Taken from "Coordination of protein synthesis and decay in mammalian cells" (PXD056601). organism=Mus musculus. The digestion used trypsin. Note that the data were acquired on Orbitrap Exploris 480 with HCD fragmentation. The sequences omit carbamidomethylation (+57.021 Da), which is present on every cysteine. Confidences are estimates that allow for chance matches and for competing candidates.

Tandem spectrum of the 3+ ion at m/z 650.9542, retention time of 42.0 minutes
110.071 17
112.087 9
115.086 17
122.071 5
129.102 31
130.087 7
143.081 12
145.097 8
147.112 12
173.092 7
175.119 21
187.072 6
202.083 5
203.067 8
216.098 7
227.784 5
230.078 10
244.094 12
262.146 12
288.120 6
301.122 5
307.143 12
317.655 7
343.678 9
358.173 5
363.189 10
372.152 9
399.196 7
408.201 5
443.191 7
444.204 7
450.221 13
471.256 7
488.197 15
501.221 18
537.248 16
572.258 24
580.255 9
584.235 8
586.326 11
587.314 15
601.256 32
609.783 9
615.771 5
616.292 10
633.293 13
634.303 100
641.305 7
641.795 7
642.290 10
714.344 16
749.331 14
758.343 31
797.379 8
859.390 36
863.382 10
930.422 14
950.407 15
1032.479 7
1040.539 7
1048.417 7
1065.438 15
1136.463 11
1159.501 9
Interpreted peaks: 129.102 is y1-H2O | 130.087 is y1-NH3 | 147.112 is y1 | 173.092 is y3-H2O²⁺ | 187.072 is internal-AD | 202.083 is internal-SN | 203.067 is internal-DS | 216.098 is a2 | 230.078 is internal-ND | 244.094 is b2 | 288.120 is internal-TAD | 317.655 is y6²⁺ | 358.173 is internal-KND | 363.189 is y3 | 399.196 is b7-H2O²⁺ | 408.201 is b7²⁺ | 450.221 is y4 | 471.256 is internal-KNDI | 488.197 is internal-PSSTD | 501.221 is b9²⁺ | 537.248 is y5 | 584.235 is b5-NH3 | 601.256 is b5 | 616.292 is y6-H2O | 634.303 is y6 | 714.344 is b6 | 749.331 is y7 | 797.379 is b7-H2O | 863.382 is y8 | 950.407 is y9 | 1048.417 is y10-NH3 | 1065.438 is y10 | 1136.463 is y11
Rank 1: NEKNDITADSNDPSSTDK (almost certain, 99%)
Modifications: none | Molecular formula: C76H123N23O37 | Share of listed intensity explained: 56% | Protein's organism: Mus musculus | Observed mass: 1949.841 Da | Order not fixed by the main ion series: N1-E2, K3-D5, T16-D17